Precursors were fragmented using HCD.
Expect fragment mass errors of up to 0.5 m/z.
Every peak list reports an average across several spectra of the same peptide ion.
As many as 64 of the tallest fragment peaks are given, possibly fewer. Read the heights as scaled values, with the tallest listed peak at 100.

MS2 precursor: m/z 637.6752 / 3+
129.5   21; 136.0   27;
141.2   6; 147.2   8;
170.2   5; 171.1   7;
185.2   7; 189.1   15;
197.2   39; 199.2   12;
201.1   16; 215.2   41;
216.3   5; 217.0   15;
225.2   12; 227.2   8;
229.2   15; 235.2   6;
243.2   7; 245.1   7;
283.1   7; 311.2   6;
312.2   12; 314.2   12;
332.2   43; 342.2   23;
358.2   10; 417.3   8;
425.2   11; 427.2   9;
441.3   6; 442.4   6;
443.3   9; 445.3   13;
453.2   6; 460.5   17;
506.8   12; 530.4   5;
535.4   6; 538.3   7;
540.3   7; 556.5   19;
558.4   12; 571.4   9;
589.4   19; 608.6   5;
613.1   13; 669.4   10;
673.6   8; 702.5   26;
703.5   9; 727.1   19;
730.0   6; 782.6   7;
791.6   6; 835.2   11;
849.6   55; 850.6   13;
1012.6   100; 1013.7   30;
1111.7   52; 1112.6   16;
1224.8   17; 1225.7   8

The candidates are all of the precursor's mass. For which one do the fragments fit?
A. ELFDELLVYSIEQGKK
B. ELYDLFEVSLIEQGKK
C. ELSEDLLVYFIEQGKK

Answer: C
For the b and y ions, the match counts are 8 for A, 7 for B and 18 for C.

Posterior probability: 0.99
Ion assignments: y1 = 147.2 | a2 = 215.2 | b2-H2O = 225.2 | b2 = 243.2 | b3-H2O = 312.2 | y3-H2O = 314.2 | y3 = 332.2 | y7²⁺ = 425.2 | y4-NH3 = 443.3 | y4 = 460.5 | y8²⁺ = 506.8 | y9²⁺ = 556.5 | y5-H2O = 571.4 | y5 = 589.4 | y10²⁺ = 613.1 | y11²⁺ or b6-H2O = 669.4 | y6 = 702.5 | y6+i = 703.5 | y12²⁺ = 727.1 | y13²⁺ = 791.6 | y14²⁺ = 835.2 | y7 = 849.6 | y7+i = 850.6 | y8 = 1012.6 | y8+i = 1013.7 | y9 = 1111.7 | y9+i = 1112.6 | y10 = 1224.8 | y10+i = 1225.7